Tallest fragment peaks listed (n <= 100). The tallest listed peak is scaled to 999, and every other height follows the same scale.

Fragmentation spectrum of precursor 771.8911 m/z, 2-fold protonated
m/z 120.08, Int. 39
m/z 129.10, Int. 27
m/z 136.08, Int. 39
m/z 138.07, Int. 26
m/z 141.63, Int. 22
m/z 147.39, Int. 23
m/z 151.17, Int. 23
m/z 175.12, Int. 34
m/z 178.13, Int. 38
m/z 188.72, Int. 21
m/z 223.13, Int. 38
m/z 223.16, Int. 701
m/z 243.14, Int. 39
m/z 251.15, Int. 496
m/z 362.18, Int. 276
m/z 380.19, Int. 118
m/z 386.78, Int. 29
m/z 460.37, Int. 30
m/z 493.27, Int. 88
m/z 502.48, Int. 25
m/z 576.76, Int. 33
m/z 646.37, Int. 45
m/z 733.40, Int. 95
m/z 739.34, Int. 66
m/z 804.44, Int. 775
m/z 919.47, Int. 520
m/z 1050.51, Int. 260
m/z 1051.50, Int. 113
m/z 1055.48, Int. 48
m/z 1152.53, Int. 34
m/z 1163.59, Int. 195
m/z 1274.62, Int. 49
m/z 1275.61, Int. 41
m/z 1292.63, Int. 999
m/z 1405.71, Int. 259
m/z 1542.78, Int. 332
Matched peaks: 120.08 -> immonium F, 175.12 -> y1, 223.16 -> a2, 243.14 -> internal IE, 251.15 -> b2, 362.18 -> b3-H2O, 380.19 -> b3, 493.27 -> b4, 646.37 -> y6, 733.40 -> y7, 739.34 -> b6, 804.44 -> y8, 919.47 -> y9, 1050.51 -> y10, 1163.59 -> y11, 1274.62 -> y12-H2O, 1275.61 -> y12-NH3, 1292.63 -> y12, 1405.71 -> y13, 1542.78 -> precursor
Proposed sequence: HIELMN[+0.9840]ASPIGGFR 99%
Molecular formula: C68H107N19O20S; Calculated monoisotopic mass: 1541.7660 Da; Intensity explained: 91%; Residues whose order the peaks leave open: P9-F13

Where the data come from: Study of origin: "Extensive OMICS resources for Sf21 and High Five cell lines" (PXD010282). Species listed for the study: Spodoptera frugiperda and Trichoplusia ni. The sample: strain: High Five; material: cells; extract: tryptic peptides, high pH reversed-phase prefractionated; method: MaxQuant Andromeda peak list, HCD FTMS. The proteins underwent trypsin digestion. Processing: isotope clusters collapsed and converted to charge 1; other peaks left as measured.